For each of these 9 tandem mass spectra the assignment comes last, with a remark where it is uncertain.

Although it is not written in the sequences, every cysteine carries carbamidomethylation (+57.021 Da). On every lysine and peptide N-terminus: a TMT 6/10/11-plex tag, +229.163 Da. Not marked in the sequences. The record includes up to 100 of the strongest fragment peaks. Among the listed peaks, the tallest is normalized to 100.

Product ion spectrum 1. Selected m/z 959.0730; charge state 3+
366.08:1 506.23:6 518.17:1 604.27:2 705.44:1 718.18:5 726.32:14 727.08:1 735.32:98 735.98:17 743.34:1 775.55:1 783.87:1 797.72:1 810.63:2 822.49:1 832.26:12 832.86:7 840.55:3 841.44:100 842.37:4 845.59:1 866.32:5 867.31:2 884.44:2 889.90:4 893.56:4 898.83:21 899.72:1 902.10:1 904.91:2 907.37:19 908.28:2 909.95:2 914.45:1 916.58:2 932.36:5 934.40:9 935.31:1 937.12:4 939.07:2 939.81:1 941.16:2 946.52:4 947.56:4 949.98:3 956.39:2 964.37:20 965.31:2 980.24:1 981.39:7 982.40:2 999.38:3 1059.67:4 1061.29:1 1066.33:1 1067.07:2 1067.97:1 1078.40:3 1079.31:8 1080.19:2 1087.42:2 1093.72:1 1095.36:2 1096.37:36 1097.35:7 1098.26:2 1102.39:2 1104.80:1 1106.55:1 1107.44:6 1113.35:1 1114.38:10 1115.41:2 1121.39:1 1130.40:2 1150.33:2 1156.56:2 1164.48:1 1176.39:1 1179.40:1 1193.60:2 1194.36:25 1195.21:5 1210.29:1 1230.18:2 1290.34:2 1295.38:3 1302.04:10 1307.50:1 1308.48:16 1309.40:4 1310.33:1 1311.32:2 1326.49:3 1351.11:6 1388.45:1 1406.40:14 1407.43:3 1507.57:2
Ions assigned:
841.44,y14 2+
735.32,y12 2+
1096.37,b8-H3PO4
1194.36,b8
898.83,y15 2+ or b13 2+
964.37,y8
907.37,b14-H3PO4 2+
1308.48,b10-H3PO4
726.32,y12-H2O 2+
1406.40,b10
832.26,y14-H2O 2+ or b5-NH3
1302.04,b21-H3PO4 2+
981.39,b7-H3PO4
1097.35,b8-H3PO4 M+1
1351.11,b21 2+
866.32,b6-H3PO4
1309.40,b10-H3PO4 M+1
1407.43,b10 M+1
604.27,b4-H3PO4
965.31,y8 M+1
982.40,b7-H3PO4 M+1
1130.40,b18-H3PO4 2+
Proposed sequence: FTGS[Phospho]FDDDPDPHRDPYGEEVDR (confidence 80%); alternatively FT[Phospho]GSFDDDPDPHRDPYGEEVDR (confidence 20%)
Same sequence; the site is what is uncertain.
Taxon: Homo sapiens

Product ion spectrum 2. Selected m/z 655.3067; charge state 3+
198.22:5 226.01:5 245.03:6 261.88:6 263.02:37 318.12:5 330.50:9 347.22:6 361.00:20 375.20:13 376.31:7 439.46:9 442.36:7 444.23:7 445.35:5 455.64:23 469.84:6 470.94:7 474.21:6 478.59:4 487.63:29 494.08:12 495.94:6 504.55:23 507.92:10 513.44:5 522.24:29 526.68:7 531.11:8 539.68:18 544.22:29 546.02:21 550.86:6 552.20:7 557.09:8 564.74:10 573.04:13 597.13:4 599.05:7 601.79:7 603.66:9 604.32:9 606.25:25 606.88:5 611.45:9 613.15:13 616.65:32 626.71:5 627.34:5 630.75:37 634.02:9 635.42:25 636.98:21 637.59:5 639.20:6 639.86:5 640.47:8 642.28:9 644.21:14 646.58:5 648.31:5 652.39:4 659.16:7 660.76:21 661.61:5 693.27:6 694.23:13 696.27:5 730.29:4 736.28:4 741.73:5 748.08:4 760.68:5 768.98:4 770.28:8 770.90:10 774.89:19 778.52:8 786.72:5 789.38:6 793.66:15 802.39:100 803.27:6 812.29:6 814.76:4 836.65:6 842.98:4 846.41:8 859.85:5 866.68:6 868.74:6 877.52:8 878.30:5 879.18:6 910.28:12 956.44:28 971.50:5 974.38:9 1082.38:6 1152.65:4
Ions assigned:
630.75,y10-H3PO4 2+
544.22,b8-H2O 2+
956.44,y7
606.25,b4
603.66,b9 2+
693.27,b5
Proposed sequence: SSSDSWEPTSAGS[Phospho]K (confidence 90%); alternatively SSSDSWEPTS[Phospho]AGSK (confidence 10%)
Same sequence; the site is what is uncertain.
Theoretical neutral mass: 1962.8978 Da
Bonds covered: 4 of 13
Taxon: Homo sapiens

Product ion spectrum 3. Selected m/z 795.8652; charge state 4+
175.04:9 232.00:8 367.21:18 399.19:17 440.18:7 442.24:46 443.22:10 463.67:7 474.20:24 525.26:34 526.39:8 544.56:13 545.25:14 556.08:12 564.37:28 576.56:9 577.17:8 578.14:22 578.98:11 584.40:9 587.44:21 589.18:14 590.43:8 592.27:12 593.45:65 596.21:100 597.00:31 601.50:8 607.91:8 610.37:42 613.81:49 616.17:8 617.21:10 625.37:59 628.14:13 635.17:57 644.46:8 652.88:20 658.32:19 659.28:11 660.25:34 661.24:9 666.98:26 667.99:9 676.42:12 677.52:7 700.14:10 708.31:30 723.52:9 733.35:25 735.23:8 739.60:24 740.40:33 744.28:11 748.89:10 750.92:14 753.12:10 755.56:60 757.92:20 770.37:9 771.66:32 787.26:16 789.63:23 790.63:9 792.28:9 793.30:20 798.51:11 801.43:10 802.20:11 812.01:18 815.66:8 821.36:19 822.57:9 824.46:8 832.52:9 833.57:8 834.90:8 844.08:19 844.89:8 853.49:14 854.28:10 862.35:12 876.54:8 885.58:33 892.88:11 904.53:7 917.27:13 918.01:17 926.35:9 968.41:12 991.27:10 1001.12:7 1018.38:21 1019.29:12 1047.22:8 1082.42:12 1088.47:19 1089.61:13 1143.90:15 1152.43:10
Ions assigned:
625.37,y11 2+
442.24,y4
610.37,b8 2+
660.25,y6
740.40,b10 2+
771.66,precursor-H3PO4 4+
666.98,b9 2+
474.20,b2
587.44,b3
821.36,b5
658.32,b4
589.18,y5
968.41,b6
1082.42,b7
659.28,b4 M+1
1152.43,y10
443.22,y4 M+1
661.24,y6 M+1
175.04,y1
926.35,y8
232.00,y2
824.46,b12-H2O 2+
463.67,y8 2+
1001.12,y18-H3PO4 2+
Proposed sequence: EDLAYM[Oxidation]NHIM[Oxidation]VSVS[Phospho]PPEEHAM[Oxidation]PIGR (confidence 80%); alternatively EDLAYM[Oxidation]NHIM[Oxidation]VS[Phospho]VSPPEEHAM[Oxidation]PIGR (confidence 15%)
Same sequence; the site is what is uncertain.
Taxon: Homo sapiens

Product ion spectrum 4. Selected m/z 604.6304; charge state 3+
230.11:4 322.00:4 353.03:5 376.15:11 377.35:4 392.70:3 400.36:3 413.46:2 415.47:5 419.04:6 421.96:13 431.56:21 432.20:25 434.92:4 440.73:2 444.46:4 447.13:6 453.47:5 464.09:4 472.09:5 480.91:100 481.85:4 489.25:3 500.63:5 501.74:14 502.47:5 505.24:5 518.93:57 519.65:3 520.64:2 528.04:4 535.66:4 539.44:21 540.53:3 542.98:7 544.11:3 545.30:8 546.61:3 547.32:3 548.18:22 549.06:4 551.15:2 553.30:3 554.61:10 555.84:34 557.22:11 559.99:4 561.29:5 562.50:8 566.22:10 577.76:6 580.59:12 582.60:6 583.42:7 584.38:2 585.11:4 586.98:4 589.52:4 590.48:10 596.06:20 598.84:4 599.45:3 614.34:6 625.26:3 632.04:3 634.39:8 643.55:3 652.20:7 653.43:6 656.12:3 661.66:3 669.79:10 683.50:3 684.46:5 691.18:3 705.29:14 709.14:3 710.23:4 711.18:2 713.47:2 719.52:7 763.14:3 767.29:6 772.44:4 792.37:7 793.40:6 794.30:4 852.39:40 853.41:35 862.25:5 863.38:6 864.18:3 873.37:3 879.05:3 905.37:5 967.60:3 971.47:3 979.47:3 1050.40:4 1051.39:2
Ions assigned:
480.91,y5 2+
852.39,b6
548.18,b8 2+
705.29,b5
376.15,y1
554.61,y6 2+
Proposed sequence: DVGGM[Oxidation]FQNY[Phospho]VK (confidence 35%)

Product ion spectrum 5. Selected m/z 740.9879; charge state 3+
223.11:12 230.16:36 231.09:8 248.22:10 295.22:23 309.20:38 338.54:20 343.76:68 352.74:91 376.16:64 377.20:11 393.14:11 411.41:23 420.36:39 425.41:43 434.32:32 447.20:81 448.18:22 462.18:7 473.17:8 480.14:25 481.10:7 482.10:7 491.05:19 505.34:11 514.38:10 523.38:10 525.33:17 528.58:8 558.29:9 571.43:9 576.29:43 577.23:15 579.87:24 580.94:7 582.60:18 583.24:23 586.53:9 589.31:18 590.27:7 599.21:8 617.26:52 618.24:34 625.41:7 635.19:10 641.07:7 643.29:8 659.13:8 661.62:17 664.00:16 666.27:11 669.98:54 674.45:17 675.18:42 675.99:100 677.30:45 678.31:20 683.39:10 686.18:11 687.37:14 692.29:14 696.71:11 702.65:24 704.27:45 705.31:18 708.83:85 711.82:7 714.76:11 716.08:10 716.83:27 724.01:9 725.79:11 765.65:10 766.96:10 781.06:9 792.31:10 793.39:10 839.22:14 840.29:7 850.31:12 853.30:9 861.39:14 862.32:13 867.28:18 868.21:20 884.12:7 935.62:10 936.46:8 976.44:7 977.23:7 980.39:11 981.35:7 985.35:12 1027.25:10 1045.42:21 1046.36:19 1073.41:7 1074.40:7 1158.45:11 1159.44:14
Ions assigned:
352.74,b4 2+
708.83,precursor-H3PO4 3+
447.20,y2
376.16,y1
617.26,b3
677.30,y4
704.27,b4
576.29,y3
309.20,b3 2+
434.32,b5 2+
480.14,b2
448.18,y2 M+1
678.31,y4 M+1
867.28,b5
705.31,b4 M+1
589.31,a3
525.33,b7-H3PO4 2+
577.23,y3 M+1
861.39,y6-H3PO4
393.14,b1
377.20,y1 M+1
980.39,b6
666.27,b9-H3PO4 2+
792.31,y5
558.29,y3-H2O
599.21,b3-H2O
528.58,y7-H2O 2+
462.18,b2-H2O
976.44,y7-H3PO4
481.10,b2 M+1
981.35,b6 M+1
Proposed sequence: YSHSYLS[Phospho]DS[Phospho]DTEAK (confidence 98%)
Theoretical neutral mass: 2219.9431 Da
Bonds covered: 11 of 13
Taxon: Homo sapiens

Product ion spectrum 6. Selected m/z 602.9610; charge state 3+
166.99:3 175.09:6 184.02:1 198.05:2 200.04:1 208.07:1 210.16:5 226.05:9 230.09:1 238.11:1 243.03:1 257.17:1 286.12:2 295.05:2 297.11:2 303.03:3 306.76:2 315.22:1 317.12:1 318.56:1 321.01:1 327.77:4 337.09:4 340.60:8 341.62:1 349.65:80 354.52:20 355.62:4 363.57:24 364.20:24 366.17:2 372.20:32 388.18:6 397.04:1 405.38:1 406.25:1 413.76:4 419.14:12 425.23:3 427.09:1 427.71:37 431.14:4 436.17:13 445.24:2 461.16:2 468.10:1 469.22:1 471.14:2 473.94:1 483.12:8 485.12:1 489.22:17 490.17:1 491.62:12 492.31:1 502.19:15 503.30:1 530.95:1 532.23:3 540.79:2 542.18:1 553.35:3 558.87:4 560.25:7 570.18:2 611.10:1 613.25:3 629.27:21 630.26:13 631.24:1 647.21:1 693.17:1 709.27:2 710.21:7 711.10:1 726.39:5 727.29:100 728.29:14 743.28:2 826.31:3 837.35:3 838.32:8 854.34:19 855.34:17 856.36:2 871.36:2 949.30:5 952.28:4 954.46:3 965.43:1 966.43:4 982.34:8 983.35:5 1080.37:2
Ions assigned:
727.29,y6 or b5
427.71,b7-H3PO4 2+
364.20,y6 2+ or b5 2+
629.27,b5-H3PO4
854.34,b7-H3PO4
489.22,b3
502.19,y4
630.26,y5
491.62,b8-H3PO4 2+
838.32,y7-NH3
560.25,b4
388.18,b2
175.09,y1
726.39,b6-H3PO4
966.43,y8-NH3
431.14,y3
952.28,b7
303.03,y2
613.25,y5-NH3
286.12,y2-NH3
471.14,b3-H2O
461.16,a3
631.24,y5 M+1
490.17,b3 M+1
503.30,y4 M+1
Proposed sequence: SATAS[Phospho]PQQPQAQQR (confidence 98%)
Theoretical neutral mass: 1805.8624 Da
Bonds covered: 9 of 13

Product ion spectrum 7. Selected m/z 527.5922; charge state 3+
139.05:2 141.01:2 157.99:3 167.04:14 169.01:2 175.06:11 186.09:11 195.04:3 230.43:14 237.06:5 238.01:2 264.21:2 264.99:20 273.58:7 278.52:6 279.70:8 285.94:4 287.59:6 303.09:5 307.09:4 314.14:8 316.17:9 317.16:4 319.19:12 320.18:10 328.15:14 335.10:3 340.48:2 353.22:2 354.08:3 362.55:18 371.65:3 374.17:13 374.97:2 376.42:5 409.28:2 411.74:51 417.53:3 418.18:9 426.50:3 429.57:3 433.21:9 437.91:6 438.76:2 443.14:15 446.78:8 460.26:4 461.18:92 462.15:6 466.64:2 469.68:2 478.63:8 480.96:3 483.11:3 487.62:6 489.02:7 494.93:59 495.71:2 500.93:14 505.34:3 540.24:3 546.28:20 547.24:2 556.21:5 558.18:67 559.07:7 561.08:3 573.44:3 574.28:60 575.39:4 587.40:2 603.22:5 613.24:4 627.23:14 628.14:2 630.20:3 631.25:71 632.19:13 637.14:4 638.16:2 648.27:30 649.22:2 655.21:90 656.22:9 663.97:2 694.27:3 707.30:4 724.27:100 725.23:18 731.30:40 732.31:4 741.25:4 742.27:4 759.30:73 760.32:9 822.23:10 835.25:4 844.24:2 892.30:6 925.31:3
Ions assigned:
724.27,y7-H3PO4
461.18,y4 or b3
655.21,b12-H3PO4 2+
759.30,b6
631.25,b5
558.18,y5
574.28,b4
494.93,precursor-H3PO4 3+
411.74,y7 2+
546.28,a4
443.14,b3-H2O or y4-H2O
627.23,y6-H3PO4
632.19,b5 M+1
374.17,y3 or b2
175.06,y1
822.23,y7
433.21,a3
760.32,b6 M+1
316.17,b5 2+
314.14,y6-H3PO4 2+
559.07,y5 M+1
303.09,y2
575.39,b4 M+1
613.24,b5-H2O
540.24,y5-H2O
157.99,y1-NH3
628.14,y6-H3PO4 M+1
Proposed sequence: SGSLGQPS[Phospho]PSAQR (confidence 80%); alternatively SGSLGQPSPS[Phospho]AQR (confidence 15%)
Same sequence; the site is what is uncertain.
Taxon: Homo sapiens

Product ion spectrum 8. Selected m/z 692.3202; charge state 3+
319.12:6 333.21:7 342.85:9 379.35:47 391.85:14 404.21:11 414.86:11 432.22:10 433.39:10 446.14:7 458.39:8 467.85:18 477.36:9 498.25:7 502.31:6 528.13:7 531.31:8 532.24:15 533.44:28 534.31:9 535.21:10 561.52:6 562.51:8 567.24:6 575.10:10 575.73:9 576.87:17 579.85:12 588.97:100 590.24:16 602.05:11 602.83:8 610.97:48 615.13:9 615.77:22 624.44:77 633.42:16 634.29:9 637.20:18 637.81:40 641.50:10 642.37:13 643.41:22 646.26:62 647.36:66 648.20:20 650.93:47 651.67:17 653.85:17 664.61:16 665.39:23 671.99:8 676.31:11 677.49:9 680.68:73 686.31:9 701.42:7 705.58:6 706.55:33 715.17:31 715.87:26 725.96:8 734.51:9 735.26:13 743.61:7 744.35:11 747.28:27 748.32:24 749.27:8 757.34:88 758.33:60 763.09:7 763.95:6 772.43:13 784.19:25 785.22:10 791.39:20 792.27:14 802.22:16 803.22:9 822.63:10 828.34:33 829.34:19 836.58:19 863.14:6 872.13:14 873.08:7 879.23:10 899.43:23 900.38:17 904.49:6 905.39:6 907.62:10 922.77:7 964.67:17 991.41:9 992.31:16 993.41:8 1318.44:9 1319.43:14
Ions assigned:
588.97,y11 2+ or b8 2+
757.34,y7
624.44,b9 2+
680.68,y13 2+
610.97,b10-H3PO4 2+
379.35,y7 2+
650.93,b10-H2O 2+
637.81,y12 2+
828.34,y8
715.17,b4
784.19,b5-H2O
899.43,y9
829.34,y8 M+1
802.22,b5
532.24,y10 2+
579.85,b8-H2O 2+ or y11-H2O 2+
414.86,y8 2+
785.22,b5-H2O M+1
432.22,y4
575.10,b9-H3PO4 2+
1318.44,b10
686.31,precursor-H2O 3+
803.22,b5 M+1
531.31,y5
498.25,b2
319.12,y3
Proposed sequence: TS[Phospho]CGSPNYAAPEVISGR (confidence 60%); alternatively TSCGS[Phospho]PNYAAPEVISGR (confidence 20%); alternatively T[Phospho]SCGSPNYAAPEVISGR (confidence 15%)
Same sequence; the site is what is uncertain.

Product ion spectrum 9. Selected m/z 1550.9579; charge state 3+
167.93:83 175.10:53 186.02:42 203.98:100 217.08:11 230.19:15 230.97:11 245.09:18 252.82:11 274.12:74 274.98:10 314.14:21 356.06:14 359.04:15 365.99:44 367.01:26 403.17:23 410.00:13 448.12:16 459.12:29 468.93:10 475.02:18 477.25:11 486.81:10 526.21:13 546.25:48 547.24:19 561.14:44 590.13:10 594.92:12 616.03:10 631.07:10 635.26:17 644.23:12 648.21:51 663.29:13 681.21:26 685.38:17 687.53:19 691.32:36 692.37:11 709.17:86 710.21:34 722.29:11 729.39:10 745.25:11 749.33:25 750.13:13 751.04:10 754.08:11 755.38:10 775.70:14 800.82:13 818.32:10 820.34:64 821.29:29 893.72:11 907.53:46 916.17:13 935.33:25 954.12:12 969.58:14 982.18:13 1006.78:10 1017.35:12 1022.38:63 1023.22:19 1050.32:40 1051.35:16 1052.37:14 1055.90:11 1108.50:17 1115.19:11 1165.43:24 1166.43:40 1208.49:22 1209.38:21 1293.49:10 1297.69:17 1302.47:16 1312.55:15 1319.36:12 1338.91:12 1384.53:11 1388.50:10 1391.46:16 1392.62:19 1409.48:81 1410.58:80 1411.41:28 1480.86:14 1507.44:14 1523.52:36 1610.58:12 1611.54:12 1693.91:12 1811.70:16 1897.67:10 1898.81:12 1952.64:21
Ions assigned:
709.17,b4
1409.48,y13
274.12,y2
820.34,y8
1022.38,b7
175.10,y1
648.21,y6
546.25,b3
907.53,b6
561.14,y5
1050.32,y10
691.32,b4-H2O
1523.52,y14
710.21,b4 M+1
459.12,b2
821.29,y8 M+1
935.33,y9
749.33,y7
1165.43,y11
403.17,y3
1208.49,b8
1952.64,b15-NH3
547.24,b3 M+1
1023.22,b7 M+1
1302.47,b21 2+
1051.35,y10 M+1
1391.46,y13-H2O
1312.55,y12
1480.86,b25 2+
1507.44,b11-H2O
692.37,b4-H2O M+1
1293.49,b21-H2O 2+ or y24 2+
Proposed sequence: TQSYPTDWSDDESNNPFSSTDANGDS[Phospho]NPFDDDATSGTEVR (confidence 30%); alternatively TQSYPTDWSDDES[Phospho]NNPFSSTDANGDSNPFDDDATSGTEVR (confidence 20%); alternatively TQSYPTDWSDDESNNPFS[Phospho]STDANGDSNPFDDDATSGTEVR (confidence 15%); alternatively TQSYPTDWSDDESNNPFSS[Phospho]TDANGDSNPFDDDATSGTEVR (confidence 15%)
Same sequence; the site is what is uncertain.
Taxon: Homo sapiens

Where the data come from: Sample from Homo sapiens. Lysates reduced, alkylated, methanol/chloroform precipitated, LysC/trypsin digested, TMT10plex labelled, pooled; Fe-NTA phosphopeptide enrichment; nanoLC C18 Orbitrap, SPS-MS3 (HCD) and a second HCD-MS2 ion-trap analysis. The instrument in this experiment was Orbitrap Fusion. Expect fragment mass errors of up to 0.5 m/z.